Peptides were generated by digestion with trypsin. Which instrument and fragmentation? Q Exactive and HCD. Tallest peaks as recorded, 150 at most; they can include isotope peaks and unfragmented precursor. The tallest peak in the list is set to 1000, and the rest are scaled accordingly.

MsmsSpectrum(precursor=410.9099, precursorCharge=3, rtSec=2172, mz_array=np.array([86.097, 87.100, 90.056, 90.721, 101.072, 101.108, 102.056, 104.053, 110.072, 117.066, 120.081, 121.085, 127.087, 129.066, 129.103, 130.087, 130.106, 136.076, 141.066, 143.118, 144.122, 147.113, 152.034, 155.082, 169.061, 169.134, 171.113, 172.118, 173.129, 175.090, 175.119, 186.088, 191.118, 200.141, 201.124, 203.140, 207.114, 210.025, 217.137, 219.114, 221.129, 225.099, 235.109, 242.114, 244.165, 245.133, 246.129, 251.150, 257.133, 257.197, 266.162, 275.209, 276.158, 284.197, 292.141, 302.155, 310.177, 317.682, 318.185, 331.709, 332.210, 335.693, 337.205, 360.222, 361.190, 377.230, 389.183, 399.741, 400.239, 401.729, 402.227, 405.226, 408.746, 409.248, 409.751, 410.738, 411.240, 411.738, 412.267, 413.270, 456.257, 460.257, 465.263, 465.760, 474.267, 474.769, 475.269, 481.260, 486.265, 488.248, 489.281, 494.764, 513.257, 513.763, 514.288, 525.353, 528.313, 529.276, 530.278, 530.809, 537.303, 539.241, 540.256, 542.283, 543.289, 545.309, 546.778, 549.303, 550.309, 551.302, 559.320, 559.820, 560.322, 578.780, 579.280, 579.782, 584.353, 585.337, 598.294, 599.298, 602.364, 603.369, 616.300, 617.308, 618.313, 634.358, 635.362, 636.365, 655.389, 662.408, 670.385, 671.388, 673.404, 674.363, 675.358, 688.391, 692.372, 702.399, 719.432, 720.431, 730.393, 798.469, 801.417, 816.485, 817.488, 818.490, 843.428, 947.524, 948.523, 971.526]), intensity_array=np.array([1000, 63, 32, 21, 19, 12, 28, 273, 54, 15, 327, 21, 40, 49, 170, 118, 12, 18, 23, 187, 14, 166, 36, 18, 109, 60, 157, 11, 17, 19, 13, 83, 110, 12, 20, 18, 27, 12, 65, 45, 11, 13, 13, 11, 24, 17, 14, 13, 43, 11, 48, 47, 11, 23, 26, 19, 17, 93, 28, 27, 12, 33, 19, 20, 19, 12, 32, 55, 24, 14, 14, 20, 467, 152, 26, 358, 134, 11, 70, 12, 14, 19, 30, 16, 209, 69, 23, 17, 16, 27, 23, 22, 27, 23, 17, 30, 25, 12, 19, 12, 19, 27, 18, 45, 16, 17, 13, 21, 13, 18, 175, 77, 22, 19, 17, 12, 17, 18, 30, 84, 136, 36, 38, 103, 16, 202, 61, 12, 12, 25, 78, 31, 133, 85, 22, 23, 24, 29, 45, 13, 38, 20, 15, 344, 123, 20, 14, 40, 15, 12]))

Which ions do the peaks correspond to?
Imm-L/I	86.10
y7++	408.75
y7	816.49
Imm-M	104.05
y8++	474.27
a2	143.12
y10++	559.32
y1-H2O	129.10
y1	147.11
b2	171.11
y7++ isotope	409.25
y7 isotope	817.49
y1-NH3	130.09
y10++ isotope	559.82
y8++ isotope	474.77
int(IM-CO)	217.14
Imm-L/I isotope	87.10
Imm-H	110.07
int(HK)	266.16
y2	275.21
y6	719.43
int(PGHIH)	542.28
int(PG-CO)	127.09
y8	947.52
y4	525.35
y6-NH3	702.40
y5++	331.71
int(PGH)	292.14
y7++ 2nd isotope	409.75
y5	662.41
y8++ 2nd isotope	475.27
b3	284.20
y10++ 2nd isotope	560.32
int(PGHI)	405.23
y7 2nd isotope	818.49
y6++	360.22
int(GIM)	302.16
int(PG)	155.08
b6-H2O	551.30
int(IM)	245.13
int(PGHIH) isotope	543.29
y8 isotope	948.52
a2 isotope	144.12
y6 isotope	720.43
int(HI)	251.15
Imm-K	101.11
y5++ isotope	332.21
y1-H2O isotope	130.11
y9++	530.81
y2-H2O	257.20
b2 isotope	172.12

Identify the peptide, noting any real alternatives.
IGIMPGHIHKK
How sure: 99%
Looks chimeric with: FAIRADK, charge 2, m/z 410.74; its peaks: b2 219.11, y4 489.28, y5 602.36, y6 673.40, b6 674.36